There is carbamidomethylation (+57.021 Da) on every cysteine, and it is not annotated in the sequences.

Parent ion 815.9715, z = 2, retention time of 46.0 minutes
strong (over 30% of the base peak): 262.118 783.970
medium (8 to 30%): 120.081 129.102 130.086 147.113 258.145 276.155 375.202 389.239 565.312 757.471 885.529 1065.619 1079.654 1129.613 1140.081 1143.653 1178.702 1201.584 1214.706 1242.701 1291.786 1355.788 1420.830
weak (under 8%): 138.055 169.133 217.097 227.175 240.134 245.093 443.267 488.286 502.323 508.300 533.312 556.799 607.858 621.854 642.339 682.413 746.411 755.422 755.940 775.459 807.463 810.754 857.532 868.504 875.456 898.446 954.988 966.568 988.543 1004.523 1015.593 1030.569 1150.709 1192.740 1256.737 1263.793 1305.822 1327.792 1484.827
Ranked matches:
1. FNLILRQPM[Oxidation]ILEK: 0.99
Modified residues: oxidation on M9 | Monoisotopic mass: 1629.9276 Da | Precursor error: +0.5 ppm | Intensity explained: 81% | Bonds covered: 10 of 12 | Taxon: Homo sapiens | Order taken from the database: F1-N2, P8-M9
Assignments: imm(F) at 120.081 | y1-H2O at 129.102 | y1-NH3 at 130.086 | y1 at 147.113 | internal LI at 227.175 | b2-NH3 at 245.093 | y2-H2O at 258.145 | b2 at 262.118 | y2 at 276.155 | b3 at 375.202 | y3 at 389.239 | b7++ at 443.267 | b4 at 488.286 | y4 at 502.323 | b9-NH3++ at 556.799 | b9++ at 565.312 | b10++ at 621.854 | y6-CH4SO at 682.413 | y6 at 746.411 | b6 at 757.471 | p-CH4SO++ at 783.970 | p-NH3++ at 807.463 | a7 at 857.532 | b7-NH3 at 868.504 | b7 at 885.529 | y8-CH4SO at 966.568 | y8 at 1030.569 | b9-CH4SO at 1065.619 | y9-CH4SO at 1079.654 | b9 at 1129.613 | y9 at 1143.653 | b10-CH4SO at 1178.702 | y10-CH4SO at 1192.740 | a10 at 1214.706 | b10 at 1242.701 | y10 at 1256.737 | b11-CH4SO at 1291.786 | y11-CH4SO at 1305.822 | a11 at 1327.792 | b11 at 1355.788 | b12-CH4SO at 1420.830 | b12 at 1484.827

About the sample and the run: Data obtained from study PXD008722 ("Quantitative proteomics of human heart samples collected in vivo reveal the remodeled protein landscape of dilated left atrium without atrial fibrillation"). The material is from Homo sapiens. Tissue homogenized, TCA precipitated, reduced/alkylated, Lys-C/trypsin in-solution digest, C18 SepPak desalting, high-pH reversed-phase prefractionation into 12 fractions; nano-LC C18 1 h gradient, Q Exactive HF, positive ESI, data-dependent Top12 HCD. Proteolysis was carried out with trypsin. Fragmentation was carried out by HCD.